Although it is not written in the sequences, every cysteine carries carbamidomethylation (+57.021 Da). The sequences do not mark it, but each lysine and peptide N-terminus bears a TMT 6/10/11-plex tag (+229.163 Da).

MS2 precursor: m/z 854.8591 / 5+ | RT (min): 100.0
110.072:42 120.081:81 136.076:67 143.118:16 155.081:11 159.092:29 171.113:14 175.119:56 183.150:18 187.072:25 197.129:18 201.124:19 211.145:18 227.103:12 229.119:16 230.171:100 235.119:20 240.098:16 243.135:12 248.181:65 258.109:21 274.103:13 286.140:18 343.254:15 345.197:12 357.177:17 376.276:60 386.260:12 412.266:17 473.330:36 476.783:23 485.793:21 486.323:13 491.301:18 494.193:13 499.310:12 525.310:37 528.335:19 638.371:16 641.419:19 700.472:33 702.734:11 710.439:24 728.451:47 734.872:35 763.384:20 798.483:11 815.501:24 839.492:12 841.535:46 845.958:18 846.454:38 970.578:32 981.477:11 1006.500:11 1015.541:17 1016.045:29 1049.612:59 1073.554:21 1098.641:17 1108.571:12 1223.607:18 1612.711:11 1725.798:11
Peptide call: LANLSLEQLDAVLSGEATADGQGRPLEQDPHDVLLSLR
Certainty: probable
Modified residues: only the fixed ones
Calculated mass: 4269.2444 Da
Error: +3.4 ppm
Share of listed intensity explained: 45%
Bond coverage: 14 of 37
Assigned peaks: 230.17 intact tag | 1049.61 y9 | 175.12 y1 | 728.45 b5 | 841.54 b6 | 110.07 immonium H | 525.31 y9++ | 700.47 y6 | 970.58 b7 | 1016.05 y18++ isotope | 815.50 y7 | 710.44 b5-H2O | 476.78 y8++ | 258.11 int GEA | 528.34 b3 | 641.42 b4 | 286.14 int DAV | 1015.54 y18++ | 1098.64 b8 | 357.18 int QLD | 240.10 int GEA-H2O | 343.25 b1 | 274.10 int SGE | 1108.57 y20++

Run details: Sample: Synechococcus elongatus PCC 7942 = FACHB-805. The peptides come from proteins digested with trypsin.